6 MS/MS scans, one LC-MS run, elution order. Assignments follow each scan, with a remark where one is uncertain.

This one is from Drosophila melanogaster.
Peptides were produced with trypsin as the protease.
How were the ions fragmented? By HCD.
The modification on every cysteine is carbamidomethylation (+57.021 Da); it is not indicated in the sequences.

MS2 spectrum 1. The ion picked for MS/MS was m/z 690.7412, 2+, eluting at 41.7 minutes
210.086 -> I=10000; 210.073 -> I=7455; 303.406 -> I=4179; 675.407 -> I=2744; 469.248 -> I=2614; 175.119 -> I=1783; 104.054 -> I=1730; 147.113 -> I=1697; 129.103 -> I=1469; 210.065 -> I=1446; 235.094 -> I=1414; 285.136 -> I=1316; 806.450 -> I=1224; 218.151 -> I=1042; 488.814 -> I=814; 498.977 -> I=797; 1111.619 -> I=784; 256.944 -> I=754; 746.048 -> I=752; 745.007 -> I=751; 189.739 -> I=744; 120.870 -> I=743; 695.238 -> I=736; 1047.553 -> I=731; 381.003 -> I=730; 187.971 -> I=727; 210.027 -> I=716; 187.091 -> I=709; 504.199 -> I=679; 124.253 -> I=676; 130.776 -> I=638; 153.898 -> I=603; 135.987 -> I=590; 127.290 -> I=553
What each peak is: none made
Likeliest peptide: not identified

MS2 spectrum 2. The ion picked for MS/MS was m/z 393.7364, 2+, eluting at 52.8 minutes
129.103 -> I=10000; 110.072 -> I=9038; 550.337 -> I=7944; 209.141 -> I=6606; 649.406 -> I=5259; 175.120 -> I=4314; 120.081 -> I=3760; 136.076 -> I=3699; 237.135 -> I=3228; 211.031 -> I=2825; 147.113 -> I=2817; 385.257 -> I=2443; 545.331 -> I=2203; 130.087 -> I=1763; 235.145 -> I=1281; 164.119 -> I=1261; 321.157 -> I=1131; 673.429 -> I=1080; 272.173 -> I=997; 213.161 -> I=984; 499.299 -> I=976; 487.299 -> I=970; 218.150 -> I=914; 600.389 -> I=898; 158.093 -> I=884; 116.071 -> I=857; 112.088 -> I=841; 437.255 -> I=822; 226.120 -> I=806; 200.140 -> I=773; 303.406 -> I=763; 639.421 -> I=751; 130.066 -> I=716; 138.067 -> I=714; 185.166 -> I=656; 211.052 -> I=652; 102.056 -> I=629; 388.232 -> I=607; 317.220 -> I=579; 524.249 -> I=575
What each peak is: none made
Likeliest peptide: no confident match

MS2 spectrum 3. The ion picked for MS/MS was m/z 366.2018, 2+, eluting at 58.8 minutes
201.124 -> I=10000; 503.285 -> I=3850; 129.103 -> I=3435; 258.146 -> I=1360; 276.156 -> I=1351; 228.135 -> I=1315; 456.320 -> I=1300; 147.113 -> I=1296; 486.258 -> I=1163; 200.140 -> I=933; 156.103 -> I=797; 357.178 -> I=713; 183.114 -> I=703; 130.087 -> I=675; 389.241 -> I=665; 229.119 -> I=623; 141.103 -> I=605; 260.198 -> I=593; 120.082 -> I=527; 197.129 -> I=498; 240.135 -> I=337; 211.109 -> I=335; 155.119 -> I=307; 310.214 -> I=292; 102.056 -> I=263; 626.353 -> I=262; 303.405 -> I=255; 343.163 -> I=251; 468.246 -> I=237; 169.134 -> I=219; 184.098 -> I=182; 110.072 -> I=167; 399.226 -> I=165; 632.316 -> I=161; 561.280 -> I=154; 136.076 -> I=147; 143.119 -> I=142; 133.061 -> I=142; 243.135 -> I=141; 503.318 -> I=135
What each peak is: 147.11 = y1 +K, 260.20 = y2 +L, 503.29 = y5 +GAD, 229.12 = b2 +VE, 357.18 = b4 +GA, 129.10 = y1-H2O, 130.09 = y1-NH3, 486.26 = y5-NH3, 211.11 = b2-H2O, 201.12 = a2, 258.15 = a3, 102.06 = imm(E)
Likeliest peptide: VEGADLK - fairly confident
Monoisotopic mass: 730.3861 Da
Error: +4.0 ppm
Matched intensity: 66%
Protein match: GTPase-activating protein CdGAPr (CdGAPr, Q9VIS1)
Location: 697-703
Protein's organism: Drosophila melanogaster

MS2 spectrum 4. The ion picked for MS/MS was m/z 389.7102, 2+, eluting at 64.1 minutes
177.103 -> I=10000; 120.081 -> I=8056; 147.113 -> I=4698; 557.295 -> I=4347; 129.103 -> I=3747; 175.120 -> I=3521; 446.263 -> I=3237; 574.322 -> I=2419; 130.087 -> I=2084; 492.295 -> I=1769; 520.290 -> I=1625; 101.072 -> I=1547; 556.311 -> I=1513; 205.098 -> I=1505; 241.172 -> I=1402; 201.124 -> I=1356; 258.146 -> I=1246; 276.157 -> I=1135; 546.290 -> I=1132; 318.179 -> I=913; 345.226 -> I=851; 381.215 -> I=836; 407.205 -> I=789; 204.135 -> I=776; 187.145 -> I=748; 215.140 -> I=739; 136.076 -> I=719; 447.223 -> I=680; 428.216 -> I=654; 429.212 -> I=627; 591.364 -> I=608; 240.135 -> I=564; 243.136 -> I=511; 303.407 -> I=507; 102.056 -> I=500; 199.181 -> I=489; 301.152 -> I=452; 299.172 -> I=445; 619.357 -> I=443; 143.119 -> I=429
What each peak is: 147.11 = y1 +K, 276.16 = y2 +E, 446.26 = y4 +GL, 574.32 = y5 +Q, 205.10 = b2 +GF, 129.10 = y1-H2O, 130.09 = y1-NH3, 258.15 = y2-H2O, 556.31 = y5-H2O, 557.30 = y5-NH3, 177.10 = a2, 215.14 = int LE-CO, 243.14 = int LE, 299.17 = int QGL, 428.22 = int QGLE, 101.07 = imm(Q), 102.06 = imm(E), 120.08 = imm(F)
Likeliest peptide: GFQGLEK - leaning
Probably mixed in: RYSLVVENGK [z=3] - 204.14 = y2, 318.18 = y3, 407.21 = b3, 447.22 = y4, 520.29 = b4, 546.29 = y5, 619.36 = b5

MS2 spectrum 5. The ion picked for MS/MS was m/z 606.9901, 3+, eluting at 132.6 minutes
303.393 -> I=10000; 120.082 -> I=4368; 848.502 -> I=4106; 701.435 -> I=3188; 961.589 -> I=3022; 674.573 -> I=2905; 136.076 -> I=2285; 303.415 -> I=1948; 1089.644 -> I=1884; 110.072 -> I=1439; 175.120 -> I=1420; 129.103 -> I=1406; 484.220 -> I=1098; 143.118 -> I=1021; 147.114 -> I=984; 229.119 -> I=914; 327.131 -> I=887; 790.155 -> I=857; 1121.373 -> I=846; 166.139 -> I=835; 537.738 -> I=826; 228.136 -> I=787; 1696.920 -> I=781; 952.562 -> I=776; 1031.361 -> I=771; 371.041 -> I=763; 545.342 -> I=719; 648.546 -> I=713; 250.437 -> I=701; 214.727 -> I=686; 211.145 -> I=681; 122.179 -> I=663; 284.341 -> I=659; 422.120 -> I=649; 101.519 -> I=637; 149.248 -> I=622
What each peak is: 175.12 = y1 +R, 545.34 = y4 +LEK, 701.44 = y6 +GV, 848.50 = y7 +F, 961.59 = y8 +I, 1089.64 = y9 +Q, 228.14 = b3 +GGI, 120.08 = imm(F)
Likeliest peptide: GGIDSNWQIFGVLEKR - fairly confident
Monoisotopic mass: 1817.9424 Da
Error: +3.3 ppm
Matched intensity: 34%
Protein match: Mitochondrial import receptor subunit TOM40 homolog 1 (Tom40, Q9U4L6)
Location: 299-314
Protein's organism: Drosophila melanogaster

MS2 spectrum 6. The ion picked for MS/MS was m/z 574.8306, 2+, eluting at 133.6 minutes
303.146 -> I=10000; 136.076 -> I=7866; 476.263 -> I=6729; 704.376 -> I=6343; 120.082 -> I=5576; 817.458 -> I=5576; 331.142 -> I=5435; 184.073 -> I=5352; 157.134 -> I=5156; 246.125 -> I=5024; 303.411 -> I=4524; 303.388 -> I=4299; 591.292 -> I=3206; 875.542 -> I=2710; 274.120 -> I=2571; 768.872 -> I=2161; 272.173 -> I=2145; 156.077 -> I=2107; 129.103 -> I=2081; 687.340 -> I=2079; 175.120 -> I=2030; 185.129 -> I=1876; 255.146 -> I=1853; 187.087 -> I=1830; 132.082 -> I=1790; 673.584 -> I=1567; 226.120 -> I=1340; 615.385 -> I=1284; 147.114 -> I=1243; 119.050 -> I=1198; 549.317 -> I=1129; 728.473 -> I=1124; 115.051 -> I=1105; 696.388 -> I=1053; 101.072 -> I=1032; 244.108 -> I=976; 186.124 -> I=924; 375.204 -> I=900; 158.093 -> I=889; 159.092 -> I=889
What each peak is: 147.11 = y1 +K, 615.39 = y5, 728.47 = y6 +I, 875.54 = y7 +F, 274.12 = b2 +SW, 129.10 = y1-H2O, 246.13 = a2, 101.07 = imm(Q), 120.08 = imm(F), 159.09 = imm(W)
Likeliest peptide: SWFINLQIK - leaning